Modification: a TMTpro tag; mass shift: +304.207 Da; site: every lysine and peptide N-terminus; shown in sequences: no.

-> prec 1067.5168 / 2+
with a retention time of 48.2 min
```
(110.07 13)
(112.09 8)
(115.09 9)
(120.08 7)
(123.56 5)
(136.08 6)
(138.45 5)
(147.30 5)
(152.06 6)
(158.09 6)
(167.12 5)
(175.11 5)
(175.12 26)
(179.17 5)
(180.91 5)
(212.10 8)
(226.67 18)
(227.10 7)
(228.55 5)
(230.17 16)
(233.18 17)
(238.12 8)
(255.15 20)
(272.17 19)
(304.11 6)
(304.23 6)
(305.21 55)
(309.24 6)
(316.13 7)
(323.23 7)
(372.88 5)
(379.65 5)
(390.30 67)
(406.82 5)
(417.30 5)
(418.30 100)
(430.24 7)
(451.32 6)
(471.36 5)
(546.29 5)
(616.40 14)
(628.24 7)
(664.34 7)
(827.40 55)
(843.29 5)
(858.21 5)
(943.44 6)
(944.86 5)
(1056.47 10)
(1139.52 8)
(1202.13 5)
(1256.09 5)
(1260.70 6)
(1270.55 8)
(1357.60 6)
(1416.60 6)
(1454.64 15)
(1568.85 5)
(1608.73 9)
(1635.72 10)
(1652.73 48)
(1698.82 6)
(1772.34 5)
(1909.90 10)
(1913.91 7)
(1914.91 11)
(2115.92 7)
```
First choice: LPTPSM[+15.9949]MNDYYAASPR (tentative, 60%); LPTPSMM[+15.9949]NDYYAASPR (tentative, 40%)
The doubt is over which residue is modified.
Protein match: Zinc finger protein 638 (ZNF638, Q14966)
Precursor neutral mass: 2133.019 Da
Peak identities (best match): imm. R-NH3 112.09 | imm. Y 136.08 | y1-NH3 158.09 | y1 175.12 | y2-NH3 255.15 | y2 272.17 | whole tag 305.21 | a1 390.30 | b1 418.30 | y4 430.24 | b3 616.40 | y6 664.34 | y7 827.40 | y9 1056.47 | y11-CH4SO 1270.55 | y13-CH4SO 1454.64 | y15-CH4SO 1652.73

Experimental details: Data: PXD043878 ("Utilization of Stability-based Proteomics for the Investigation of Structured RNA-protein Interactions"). Organism of origin: Homo sapiens. Conditions of this sample: strain: LNCaP; material: nuclear lysate. The proteins were cleaved with trypsin. Spectra from Orbitrap Exploris 480, fragmentation method HCD.